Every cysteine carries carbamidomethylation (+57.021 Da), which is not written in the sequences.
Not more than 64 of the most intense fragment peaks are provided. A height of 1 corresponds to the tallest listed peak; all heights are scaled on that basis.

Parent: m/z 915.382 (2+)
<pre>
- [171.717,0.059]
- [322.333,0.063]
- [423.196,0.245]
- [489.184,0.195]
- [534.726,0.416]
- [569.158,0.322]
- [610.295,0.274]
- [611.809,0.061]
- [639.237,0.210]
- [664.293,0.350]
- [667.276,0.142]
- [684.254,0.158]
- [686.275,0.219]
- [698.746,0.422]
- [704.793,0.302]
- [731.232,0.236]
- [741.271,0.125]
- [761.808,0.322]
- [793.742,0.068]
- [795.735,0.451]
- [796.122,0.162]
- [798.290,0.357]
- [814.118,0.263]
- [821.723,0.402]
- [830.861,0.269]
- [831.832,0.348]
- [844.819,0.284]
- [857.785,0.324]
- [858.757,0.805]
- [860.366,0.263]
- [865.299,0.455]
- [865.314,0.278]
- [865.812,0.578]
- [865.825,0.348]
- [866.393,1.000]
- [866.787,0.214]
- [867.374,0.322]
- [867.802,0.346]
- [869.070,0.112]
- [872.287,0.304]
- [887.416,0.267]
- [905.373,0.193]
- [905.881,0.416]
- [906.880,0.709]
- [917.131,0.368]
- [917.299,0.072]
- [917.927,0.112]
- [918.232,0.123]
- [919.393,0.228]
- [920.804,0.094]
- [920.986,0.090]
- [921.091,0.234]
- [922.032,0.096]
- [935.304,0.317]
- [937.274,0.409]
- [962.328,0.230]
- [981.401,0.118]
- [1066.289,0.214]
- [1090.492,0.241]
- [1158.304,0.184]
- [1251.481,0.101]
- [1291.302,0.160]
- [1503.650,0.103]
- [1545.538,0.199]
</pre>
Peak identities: [(489.184, "y3"), (741.271, "y5"), (798.290, "y6"), (423.196, "b4"), (866.393, "precursor-H3PO4 2+")]
Match: LGHDPY[Phospho]RLGHDAY[Phospho]R (prob. 90%)
Chemical formula: C74H110N24O27P2 | Calculated monoisotopic mass: 1828.7447 Da | Bonds covered: 4 of 13 | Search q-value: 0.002 | Protein match: Protein SON (SON, P18583) | Organism: Homo sapiens | Observed mass: 1828.749 Da | Order taken from the database: L1-D4, P5-L8, H10-D11, A12-R14

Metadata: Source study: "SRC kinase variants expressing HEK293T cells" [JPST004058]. Sample organism: Homo sapiens. Sample conditions: strain: HEK293T; material: cell lysate; extract: TiO2 phosphopeptide enrichment. The peptides come from proteins digested with trypsin.